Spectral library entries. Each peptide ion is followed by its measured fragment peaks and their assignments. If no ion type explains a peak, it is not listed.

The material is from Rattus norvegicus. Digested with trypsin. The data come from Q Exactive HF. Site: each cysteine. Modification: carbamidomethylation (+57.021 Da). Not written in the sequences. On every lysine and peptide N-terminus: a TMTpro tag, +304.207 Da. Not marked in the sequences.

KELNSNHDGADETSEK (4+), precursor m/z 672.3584
110.071|14 "Imm-H"
189.087|5 "TS internal"
217.082|5 "SE internal"
305.215|8 "cleaved tag"
451.320|51 "y1"
562.352|27 "y2-H2O"
580.363|33 "y2"
590.862|4 "b5^2"
667.395|62 "y3"
668.105|6 "parent-NH3^4"
768.442|33 "y4"
837.951|4 "b10^2"
879.474|6 "y5-H2O"
897.484|10 "y5"
1012.513|15 "y6"
1140.569|10 "y8"
1255.598|4 "y9"
1294.764|30 "b6"
1403.825|29 "a7"
1431.822|18 "b7"
1546.848|40 "b8"
1586.844|19 "b9-NH3"
1603.867|33 "b9"
1674.905|24 "b10"
1772.908|15 "b11-NH3"
1789.932|100 "b11"
1890.980|20 "a12"
1901.953|9 "b12-NH3"
1918.975|51 "b12"
2002.007|27 "b13-H2O"
2020.019|12 "b13"
Confidence: 0.99